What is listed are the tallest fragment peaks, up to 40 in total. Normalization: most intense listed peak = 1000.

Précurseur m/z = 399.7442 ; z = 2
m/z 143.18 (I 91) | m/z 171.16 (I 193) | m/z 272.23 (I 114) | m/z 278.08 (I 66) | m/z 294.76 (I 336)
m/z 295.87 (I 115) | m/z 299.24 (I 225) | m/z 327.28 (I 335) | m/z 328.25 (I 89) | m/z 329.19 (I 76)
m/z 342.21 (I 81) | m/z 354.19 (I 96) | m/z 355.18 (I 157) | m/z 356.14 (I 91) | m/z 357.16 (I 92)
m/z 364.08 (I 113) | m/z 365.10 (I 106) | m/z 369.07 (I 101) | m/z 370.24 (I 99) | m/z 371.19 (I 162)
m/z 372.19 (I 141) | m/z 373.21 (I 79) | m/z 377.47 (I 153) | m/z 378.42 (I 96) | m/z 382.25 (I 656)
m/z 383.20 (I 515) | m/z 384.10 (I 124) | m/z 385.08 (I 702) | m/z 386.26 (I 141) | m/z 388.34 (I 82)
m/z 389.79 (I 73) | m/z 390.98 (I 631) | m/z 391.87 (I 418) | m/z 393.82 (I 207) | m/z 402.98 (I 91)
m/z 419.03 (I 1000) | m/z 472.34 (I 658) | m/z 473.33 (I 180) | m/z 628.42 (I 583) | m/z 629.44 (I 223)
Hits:
1) AVGVSLPR, almost certain
Modifications: none | Chemical formula: C35H63N11O10 | Calculated mass: 797.4759 Da | Explained intensity: 34% | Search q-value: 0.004 | From protein: Titin (TTN, Q8WZ42) | Protein positions: 19805-19812 | Organism: Homo sapiens | Observed mass: 797.474 Da | Cleavage: one end was not made by the enzyme
Interpreted peaks: 472.34 [y4] | 390.98 [parent-H2O 2+] | 628.42 [y6] | 327.28 [b4] | 299.24 [a4] | 629.44 [y6 iso1] | 171.16 [b2] | 473.33 [y4 iso1] | 272.23 [y2] | 143.18 [a2]

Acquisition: Species sampled: Homo sapiens. The sample: strain: HEK293T; material: nuclear extract; extract: Strep-Tactin pull-down. enzyme=trypsin. Fragmentation by CID; spectra measured on Orbitrap Fusion Lumos. MS2 resolution: low (0.5 m/z tolerance).